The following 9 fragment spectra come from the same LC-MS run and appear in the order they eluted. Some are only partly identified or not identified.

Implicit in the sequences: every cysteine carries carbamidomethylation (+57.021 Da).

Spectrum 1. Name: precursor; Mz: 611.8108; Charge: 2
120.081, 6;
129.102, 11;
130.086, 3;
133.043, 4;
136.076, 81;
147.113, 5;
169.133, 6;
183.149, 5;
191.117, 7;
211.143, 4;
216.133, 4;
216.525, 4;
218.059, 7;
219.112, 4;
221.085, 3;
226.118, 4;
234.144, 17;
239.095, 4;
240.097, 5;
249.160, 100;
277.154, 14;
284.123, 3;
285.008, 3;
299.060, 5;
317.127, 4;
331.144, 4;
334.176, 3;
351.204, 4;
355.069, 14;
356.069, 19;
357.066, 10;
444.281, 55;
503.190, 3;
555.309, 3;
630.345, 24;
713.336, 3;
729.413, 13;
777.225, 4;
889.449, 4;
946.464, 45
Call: YIGCVGEPISK - firm, 99%
Formula: C54H87N13O17S
Theoretical neutral mass: 1221.6064 Da
Bonds covered: 7 of 10
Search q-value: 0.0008
Labelled peaks:
  249.160 a2
  136.076 immonium Y
  444.281 y4
  946.464 y9
  630.345 y6
  234.144 y2
  277.154 b2
  729.413 y7
  129.102 y1-H2O
  218.059 internal GC
  147.113 y1
  183.149 internal PI-CO
  211.143 internal PI
  216.133 y2-H2O
  133.043 immonium C(cam)
  317.127 internal GCV
  331.144 internal IGC
  889.449 y8
  130.086 y1-NH3
  284.123 internal GEP
  334.176 b3
  555.309 y5-H2O

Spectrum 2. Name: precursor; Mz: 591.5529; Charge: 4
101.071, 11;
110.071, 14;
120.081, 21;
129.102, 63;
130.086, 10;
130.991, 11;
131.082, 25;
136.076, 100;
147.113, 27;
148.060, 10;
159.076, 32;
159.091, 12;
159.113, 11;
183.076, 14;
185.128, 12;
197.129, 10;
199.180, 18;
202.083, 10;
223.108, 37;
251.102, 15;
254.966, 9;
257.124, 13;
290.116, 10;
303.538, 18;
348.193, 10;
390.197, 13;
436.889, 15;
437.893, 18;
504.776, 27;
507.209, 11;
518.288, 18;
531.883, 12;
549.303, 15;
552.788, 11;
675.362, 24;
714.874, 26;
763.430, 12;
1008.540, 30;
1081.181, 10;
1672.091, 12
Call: TGSYAQDDYIIKPHVTALGADK - good, 90%
Formula: C105H163N27O35
Theoretical neutral mass: 2362.1805 Da
Bonds covered: 6 of 21
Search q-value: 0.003
Labelled peaks:
  136.076 immonium Y
  129.102 y1-H2O
  223.108 internal SY-CO
  159.076 b2
  1008.540 y10
  147.113 y1
  504.776 y10^2+
  131.082 a2
  675.362 y7
  251.102 internal SY
  110.071 immonium H
  390.197 y4
  185.128 internal AL
  763.430 y14^2+
  101.071 immonium Q
  507.209 internal DDYI
  130.086 y1-NH3

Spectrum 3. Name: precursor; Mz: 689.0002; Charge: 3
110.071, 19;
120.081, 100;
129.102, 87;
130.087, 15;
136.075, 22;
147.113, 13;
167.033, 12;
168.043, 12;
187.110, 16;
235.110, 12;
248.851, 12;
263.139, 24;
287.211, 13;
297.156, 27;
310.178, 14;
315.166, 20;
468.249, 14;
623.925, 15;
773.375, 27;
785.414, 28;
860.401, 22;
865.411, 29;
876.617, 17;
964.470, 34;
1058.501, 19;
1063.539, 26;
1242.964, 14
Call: KAINASEAASDFSGTFSAYK - good, 90%
Formula: C91H137N23O32
Theoretical neutral mass: 2063.9800 Da
Bonds covered: 7 of 19
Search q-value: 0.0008
Labelled peaks:
  120.081 immonium F
  129.102 y1-H2O
  785.414 b8
  773.375 y7
  136.075 immonium Y
  860.401 y8
  1058.501 b11
  130.087 y1-NH3
  310.178 y2
  468.249 y4
  147.113 y1

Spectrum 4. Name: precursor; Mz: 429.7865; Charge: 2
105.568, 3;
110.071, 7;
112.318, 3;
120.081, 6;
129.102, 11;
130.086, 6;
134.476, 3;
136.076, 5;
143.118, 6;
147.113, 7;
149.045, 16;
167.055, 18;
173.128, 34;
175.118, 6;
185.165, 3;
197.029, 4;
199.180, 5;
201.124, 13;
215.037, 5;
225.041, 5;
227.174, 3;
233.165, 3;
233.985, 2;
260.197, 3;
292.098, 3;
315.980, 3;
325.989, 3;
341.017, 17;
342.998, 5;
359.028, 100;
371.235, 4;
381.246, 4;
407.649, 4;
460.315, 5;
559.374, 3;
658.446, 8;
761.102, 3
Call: SLVVSLLK - firm, 99%
Formula: C40H75N9O11
Theoretical neutral mass: 857.5586 Da
Bonds covered: 5 of 7
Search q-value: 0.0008
Labelled peaks:
  173.128 a2
  201.124 b2
  129.102 y1-H2O
  658.446 y6
  147.113 y1
  130.086 y1-NH3
  460.315 y4
  381.246 b4-H2O
  260.197 y2
  559.374 y5

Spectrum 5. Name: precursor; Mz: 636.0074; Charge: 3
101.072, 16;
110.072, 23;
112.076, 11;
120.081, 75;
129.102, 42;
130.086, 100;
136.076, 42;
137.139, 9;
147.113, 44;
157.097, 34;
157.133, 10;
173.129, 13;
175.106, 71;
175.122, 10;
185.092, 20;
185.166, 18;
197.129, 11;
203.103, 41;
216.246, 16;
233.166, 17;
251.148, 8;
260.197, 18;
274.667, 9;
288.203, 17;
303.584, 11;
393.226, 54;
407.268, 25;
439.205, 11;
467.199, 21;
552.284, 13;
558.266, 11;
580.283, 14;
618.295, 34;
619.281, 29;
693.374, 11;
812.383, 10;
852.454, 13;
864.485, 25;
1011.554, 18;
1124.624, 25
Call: TTSQNHILFTQEVFLK - good, 90%
Formula: C87H136N22O26
Theoretical neutral mass: 1904.9996 Da
Bonds covered: 7 of 15
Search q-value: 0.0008
Labelled peaks:
  130.086 y1-NH3
  120.081 immonium F
  175.106 a2
  147.113 y1
  129.102 y1-H2O
  203.103 b2
  864.485 y7
  1124.624 y9
  407.268 y3
  110.072 immonium H
  467.199 internal SQNH
  185.092 b2-H2O
  260.197 y2
  1011.554 y8
  101.072 immonium Q
  852.454 y14^2+

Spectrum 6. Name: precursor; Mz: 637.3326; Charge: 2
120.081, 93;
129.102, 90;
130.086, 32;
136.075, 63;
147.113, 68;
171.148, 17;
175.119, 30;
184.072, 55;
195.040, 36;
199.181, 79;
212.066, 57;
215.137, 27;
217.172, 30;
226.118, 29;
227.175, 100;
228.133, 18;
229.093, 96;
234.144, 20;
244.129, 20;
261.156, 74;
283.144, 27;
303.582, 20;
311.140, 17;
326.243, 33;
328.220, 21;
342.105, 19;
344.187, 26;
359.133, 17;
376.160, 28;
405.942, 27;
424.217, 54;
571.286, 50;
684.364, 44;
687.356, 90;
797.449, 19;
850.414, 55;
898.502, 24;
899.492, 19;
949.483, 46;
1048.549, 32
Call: NNFTLLFYNK - firm, 99%
Formula: C61H88N14O16
Theoretical neutral mass: 1272.6503 Da
Bonds covered: 8 of 9
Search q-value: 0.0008
Labelled peaks:
  227.175 internal LL
  229.093 b2
  120.081 immonium F
  129.102 y1-H2O
  199.181 internal LL-CO
  261.156 y2
  147.113 y1
  136.075 immonium Y
  212.066 b2-NH3
  424.217 y3
  571.286 y4
  684.364 y5
  130.086 y1-NH3
  376.160 b3
  215.137 internal TL
  283.144 internal FY-CO
  898.502 y7
  328.220 internal TLL
  244.129 y2-NH3
  797.449 y6
  359.133 b3-NH3
  311.140 internal FY

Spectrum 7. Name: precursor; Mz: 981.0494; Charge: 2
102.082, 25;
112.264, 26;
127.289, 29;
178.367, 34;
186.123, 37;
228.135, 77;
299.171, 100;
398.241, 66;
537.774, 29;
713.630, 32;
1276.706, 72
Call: NIAVSTVPTLVSNELIYK - tentative, 60%
Labelled peaks:
  299.171 b3
  228.135 b2
  1276.706 y11
  398.241 b4

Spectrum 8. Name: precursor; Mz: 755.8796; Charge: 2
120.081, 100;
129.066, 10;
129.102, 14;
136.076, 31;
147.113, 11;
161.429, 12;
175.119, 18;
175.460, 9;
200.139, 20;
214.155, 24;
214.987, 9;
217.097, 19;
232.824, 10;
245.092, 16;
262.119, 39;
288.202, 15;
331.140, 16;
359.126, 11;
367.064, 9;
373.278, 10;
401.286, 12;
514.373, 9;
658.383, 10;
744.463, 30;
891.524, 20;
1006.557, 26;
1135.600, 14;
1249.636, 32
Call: FNGGEDFTELLLR - firm, 99%
Formula: C68H103N17O22
Theoretical neutral mass: 1509.7464 Da
Bonds covered: 9 of 12
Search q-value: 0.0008
Labelled peaks:
  120.081 immonium F
  262.119 b2
  1249.636 y11
  744.463 y6
  1006.557 y8
  891.524 y7
  175.119 y1
  245.092 b2-NH3
  288.202 y2
  1135.600 y9
  401.286 y3
  514.373 y4

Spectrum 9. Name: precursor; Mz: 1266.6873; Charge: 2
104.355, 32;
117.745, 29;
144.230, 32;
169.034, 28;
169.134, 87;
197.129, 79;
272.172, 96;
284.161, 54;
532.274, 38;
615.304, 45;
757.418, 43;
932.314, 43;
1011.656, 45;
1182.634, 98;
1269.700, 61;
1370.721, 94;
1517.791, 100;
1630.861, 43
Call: GLVPVSTFTLFTSPNTILSEGVPR - good, 90%
Formula: C116H186N28O35
Theoretical neutral mass: 2531.3635 Da
Bonds covered: 6 of 23
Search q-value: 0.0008
Labelled peaks:
  1517.791 y14
  1182.634 y11
  272.172 y2
  1370.721 y13
  169.134 internal VP-CO
  197.129 internal VP
  284.161 internal PVS
  757.418 y7
  1630.861 y15
  532.274 internal PVSTF

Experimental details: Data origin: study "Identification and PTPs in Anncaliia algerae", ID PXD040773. Organism of origin: Anncaliia algerae. Sample conditions: material: purified polar tubes from germinated spores; extract: total extract: 2.5% SDS with 100 mM DTT. Protein digestion was performed with trypsin. The peptide ions were fragmented by HCD; the mass spectrometer was Q Exactive HF.